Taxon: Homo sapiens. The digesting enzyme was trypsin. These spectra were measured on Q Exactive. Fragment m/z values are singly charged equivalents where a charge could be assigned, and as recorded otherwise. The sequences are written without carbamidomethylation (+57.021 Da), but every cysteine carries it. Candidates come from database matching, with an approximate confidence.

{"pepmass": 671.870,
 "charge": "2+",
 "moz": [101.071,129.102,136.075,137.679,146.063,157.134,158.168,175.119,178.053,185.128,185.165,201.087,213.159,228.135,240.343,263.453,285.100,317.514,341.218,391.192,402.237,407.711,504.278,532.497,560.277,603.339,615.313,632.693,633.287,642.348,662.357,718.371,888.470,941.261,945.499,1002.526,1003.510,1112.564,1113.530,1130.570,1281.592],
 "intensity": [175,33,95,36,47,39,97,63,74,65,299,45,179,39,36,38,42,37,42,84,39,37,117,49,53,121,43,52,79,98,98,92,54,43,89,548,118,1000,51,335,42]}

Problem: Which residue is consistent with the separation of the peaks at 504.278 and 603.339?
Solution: With a residue mass of 99.068, valine (V) matches the gap of 99.061.

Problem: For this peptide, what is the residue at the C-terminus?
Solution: R, arginine.

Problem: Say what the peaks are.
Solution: 101.07 (imm(Q)), 175.12 (y1), 185.17 (a2), 213.16 (b2), 228.14 (internal VQ), 341.22 (b3), 391.19 (y3), 407.71 (y7-17^2), 504.28 (y4), 603.34 (y5), 718.37 (y6), 888.47 (y8), 945.50 (y9), 1002.53 (y10), 1112.56 (y11-18), 1130.57 (y11)

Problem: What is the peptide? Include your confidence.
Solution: LVQGGGLDVLSER - 0.99

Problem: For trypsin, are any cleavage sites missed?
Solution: Missed cleavages: none.

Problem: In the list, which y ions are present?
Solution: y1, y3, y4, y5, y6, y8, y9, y10 and y11.

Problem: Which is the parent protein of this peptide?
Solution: Nuclear receptor coactivator 1 (NCOA1, Q15788), residues 960 to 972.